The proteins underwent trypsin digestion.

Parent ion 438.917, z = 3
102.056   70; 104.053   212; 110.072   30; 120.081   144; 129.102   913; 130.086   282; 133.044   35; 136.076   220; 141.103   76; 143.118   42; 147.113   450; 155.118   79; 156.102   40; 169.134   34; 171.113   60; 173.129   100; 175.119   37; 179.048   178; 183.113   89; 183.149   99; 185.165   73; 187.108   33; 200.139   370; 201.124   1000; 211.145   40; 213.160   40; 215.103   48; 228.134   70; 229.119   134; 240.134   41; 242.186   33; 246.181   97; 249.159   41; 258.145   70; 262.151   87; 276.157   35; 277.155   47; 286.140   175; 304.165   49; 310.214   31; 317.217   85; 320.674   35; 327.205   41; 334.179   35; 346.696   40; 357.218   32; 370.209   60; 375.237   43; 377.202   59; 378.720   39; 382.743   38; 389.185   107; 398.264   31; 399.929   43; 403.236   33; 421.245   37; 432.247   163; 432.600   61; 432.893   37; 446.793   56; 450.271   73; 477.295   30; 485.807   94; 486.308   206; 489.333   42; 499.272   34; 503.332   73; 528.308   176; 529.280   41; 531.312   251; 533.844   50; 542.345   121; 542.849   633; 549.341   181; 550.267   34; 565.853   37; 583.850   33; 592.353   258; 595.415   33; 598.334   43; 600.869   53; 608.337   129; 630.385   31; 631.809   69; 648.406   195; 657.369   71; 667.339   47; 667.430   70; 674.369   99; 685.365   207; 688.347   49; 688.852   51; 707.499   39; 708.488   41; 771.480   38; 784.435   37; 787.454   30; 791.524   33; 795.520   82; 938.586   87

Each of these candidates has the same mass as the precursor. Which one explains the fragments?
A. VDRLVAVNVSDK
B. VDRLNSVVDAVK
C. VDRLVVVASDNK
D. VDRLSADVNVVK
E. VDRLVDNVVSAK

Answer: B, VDRLNSVVDAVK.

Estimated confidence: 0.99
Ion assignments: 129.102 is y1-18 | 130.086 is y1-17 | 147.113 is y1 | 187.108 is a2 | 215.103 is b2 | 246.181 is y2 | 317.217 is y3 | 334.179 is b6-18^2 | 432.247 is y4 | 531.312 is y5 | 598.334 is b5 | 608.337 is y11^2 | 630.385 is y6 | 657.369 is a6 | 685.365 is b6 | 784.435 is b7